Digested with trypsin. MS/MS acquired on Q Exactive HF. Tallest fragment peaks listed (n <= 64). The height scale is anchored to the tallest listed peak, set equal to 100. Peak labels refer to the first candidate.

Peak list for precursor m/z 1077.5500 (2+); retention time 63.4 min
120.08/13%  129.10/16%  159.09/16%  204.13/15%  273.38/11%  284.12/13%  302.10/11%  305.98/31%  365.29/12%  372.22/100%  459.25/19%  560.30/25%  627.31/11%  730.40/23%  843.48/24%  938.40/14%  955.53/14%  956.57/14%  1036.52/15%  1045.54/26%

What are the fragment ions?
204.13 [y2]; 372.22 [y4]; 459.25 [y5]; 560.30 [y6]; 730.40 [y8]; 843.48 [y9]; 956.57 [y10]; 955.53 [y18++]; 302.10 [b3]; 938.40 [b8]; 129.10 [y1-H2O]; 1045.54 [precursor-CH4SO++]; 159.09 [W immonium]

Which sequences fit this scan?
DEGWLAEHM[Oxidation]LILGITSPAGK - 0.99